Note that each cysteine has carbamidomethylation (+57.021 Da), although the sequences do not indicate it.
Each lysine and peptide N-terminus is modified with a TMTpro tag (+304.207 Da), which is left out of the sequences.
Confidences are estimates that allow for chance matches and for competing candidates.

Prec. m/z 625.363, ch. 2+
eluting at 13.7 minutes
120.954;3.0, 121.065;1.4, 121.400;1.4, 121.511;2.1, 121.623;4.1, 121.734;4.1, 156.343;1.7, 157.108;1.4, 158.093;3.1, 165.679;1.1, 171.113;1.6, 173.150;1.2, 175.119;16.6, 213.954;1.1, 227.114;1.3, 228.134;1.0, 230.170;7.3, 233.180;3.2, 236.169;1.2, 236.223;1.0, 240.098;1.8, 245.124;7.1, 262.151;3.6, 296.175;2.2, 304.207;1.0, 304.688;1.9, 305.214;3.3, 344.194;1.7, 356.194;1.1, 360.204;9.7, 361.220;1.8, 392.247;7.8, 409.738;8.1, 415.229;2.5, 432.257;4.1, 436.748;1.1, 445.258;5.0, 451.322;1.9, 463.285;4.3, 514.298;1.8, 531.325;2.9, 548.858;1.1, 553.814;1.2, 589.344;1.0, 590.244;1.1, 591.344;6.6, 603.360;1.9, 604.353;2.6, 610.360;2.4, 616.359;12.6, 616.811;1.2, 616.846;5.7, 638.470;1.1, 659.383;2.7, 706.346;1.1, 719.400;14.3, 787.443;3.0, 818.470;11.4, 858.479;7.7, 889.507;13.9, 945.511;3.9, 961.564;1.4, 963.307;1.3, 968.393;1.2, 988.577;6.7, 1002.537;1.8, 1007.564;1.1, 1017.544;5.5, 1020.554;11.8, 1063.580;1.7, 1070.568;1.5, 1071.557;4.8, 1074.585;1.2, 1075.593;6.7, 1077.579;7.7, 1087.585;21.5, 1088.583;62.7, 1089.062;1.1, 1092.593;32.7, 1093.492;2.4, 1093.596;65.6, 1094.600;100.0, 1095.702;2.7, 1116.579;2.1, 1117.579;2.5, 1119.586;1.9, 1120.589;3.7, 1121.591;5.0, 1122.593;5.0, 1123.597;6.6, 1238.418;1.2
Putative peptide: SAQQVAVSR
Estimated confidence: secure, 99%
Modified residues: only the fixed ones; Molecular formula: C46[13C]7H93N15[15N]2O17; Matched intensity: 25%; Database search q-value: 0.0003; Protein match: Bromodomain-containing protein 2 (Brd2, Q7JJ13); Residues: 762-770; Measured neutral mass: 1248.711 Da
Ion assignments:
* 175.119 = y1+
* 262.151 = y2+
* 361.220 = y3+
* 432.257 = y4+
* 531.325 = y5+
* 659.383 = y6+
* 787.443 = y7+
* 858.479 = y8+
* 392.247 = b1+
* 463.285 = b2+
* 591.344 = b3+
* 719.400 = b4+
* 818.470 = b5+
* 889.507 = b6+
* 988.577 = b7+
* 157.108 = y1-H2O+
* 158.093 = y1-NH3+
* 245.124 = y2-NH3+
* 344.194 = y3-NH3+
* 415.229 = y4-NH3+
* 514.298 = y5-NH3+
* 616.359 = prec-H2O++
* 616.846 = prec-NH3++
* 356.194 = QQV internal
* 305.214 = tag ion

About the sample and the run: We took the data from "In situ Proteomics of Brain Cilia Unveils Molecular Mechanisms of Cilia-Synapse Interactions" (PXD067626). Organism of origin: Mus musculus. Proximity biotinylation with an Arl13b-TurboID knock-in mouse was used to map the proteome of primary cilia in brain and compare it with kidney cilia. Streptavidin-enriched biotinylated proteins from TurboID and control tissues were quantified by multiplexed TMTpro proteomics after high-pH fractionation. Sample conditions: extract: streptavidin-enriched biotinylated proteins; fraction: fraction 5. The protease here was trypsin. Fragmentation by HCD.